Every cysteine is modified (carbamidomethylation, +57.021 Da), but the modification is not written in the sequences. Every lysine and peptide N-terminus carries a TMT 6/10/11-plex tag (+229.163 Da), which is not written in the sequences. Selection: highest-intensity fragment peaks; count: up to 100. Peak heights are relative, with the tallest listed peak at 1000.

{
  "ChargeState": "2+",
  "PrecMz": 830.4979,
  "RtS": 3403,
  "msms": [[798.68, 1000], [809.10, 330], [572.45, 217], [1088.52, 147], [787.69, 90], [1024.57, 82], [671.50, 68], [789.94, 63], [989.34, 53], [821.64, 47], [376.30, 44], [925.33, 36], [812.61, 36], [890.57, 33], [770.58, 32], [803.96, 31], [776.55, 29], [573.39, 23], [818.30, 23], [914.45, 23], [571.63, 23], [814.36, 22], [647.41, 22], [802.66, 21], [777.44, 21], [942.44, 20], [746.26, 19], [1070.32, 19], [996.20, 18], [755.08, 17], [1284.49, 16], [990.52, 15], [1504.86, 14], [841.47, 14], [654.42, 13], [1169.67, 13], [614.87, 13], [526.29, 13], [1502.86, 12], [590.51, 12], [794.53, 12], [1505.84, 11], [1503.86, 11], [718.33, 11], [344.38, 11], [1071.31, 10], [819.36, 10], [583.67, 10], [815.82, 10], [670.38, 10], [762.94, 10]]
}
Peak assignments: 376.30 = y1, 572.45 = y3, 671.50 = y4, 770.58 = y5, 890.57 = b6, 1088.52 = b8, 821.64 = prec-H2O^2
Leading candidate: NM[Oxidation]VQTAVVPVK (almost certain, 99%)
Modified residues: oxidation on M2
Chemical formula: C68[13C]8H132N16[15N]2O20S
Calculated monoisotopic mass: 1658.9795 Da
Precursor error: +1.0 ppm
Intensity explained: 21%
Bond coverage: 4 of 10
Source protein: Nuclear inhibitor of protein phosphatase 1 (PPP1R8, Q12972)
Taxon: Homo sapiens
Neutral mass: 1658.981 Da

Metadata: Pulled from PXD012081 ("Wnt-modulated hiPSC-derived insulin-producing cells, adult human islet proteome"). The analysed material came from Homo sapiens. Sample conditions: run type: fraction series; material: hiPSC-derived pancreatic endocrine cells and adult pancreatic islets (mixed in TMT pool); extract: basic pH reversed-phase peptide fraction. Protein digestion was performed with trypsin. Spectra were recorded on Orbitrap Fusion using CID fragmentation. The fragment scans are low resolution (about ±0.5 m/z).